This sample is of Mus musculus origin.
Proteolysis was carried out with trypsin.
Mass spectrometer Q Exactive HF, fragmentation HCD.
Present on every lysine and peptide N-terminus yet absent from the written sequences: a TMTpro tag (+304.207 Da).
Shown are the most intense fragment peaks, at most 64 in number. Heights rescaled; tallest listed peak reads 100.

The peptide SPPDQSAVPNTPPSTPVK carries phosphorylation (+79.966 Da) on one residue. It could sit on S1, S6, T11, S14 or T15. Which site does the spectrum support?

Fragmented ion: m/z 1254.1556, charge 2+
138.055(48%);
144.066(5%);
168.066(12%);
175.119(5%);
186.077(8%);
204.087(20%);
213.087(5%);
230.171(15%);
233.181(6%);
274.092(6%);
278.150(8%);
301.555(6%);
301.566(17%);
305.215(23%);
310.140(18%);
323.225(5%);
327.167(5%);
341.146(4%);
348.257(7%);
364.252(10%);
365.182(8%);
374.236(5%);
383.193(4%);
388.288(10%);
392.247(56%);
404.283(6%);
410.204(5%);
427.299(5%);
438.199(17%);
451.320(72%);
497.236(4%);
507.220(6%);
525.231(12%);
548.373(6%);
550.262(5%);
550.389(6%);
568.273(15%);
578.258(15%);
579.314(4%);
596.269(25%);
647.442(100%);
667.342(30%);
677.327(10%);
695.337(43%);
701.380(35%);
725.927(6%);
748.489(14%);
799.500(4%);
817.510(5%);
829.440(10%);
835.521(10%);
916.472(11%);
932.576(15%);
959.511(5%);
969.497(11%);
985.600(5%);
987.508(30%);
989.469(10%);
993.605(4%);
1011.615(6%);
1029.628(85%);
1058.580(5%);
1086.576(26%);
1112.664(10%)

With the modification on T11 there is a fit to y5 at 835.521, y6 at 932.576 and y7 at 1029.628; with it on S14 there is not. y4 at 748.489, y6 at 932.576 and y7 at 1029.628 will fit T11 but will not fit T15. Localization to T11 is in line with b6 at 916.472, b7 at 987.508 and b8 at 1086.576; localization to S6 is not. Localized to T11: SPPDQSAVPNT(+79.97)PPSTPVK.

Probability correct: 99%
Peak annotations:
  451.320 y1
  550.389 y2
  647.442 y3
  748.489 y4
  835.521 y5
  932.576 y6
  1029.628 y7
  392.247 b1
  701.380 b4
  829.440 b5
  916.472 b6
  987.508 b7
  1086.576 b8
  817.510 y5-H2O
  1011.615 y7-H2O
  1112.664 y8-H3PO4
  969.497 b7-H2O
  364.252 a1
  959.511 a7
  1058.580 a8
  213.087 internal-PD
  310.140 internal-PPD
  341.146 internal-PDQ
  383.193 internal-PPST
  438.199 internal-PPDQ
  525.231 internal-PPDQS
  579.314 internal-PPSTPV
  596.269 internal-PPDQSA
  305.215 tag ion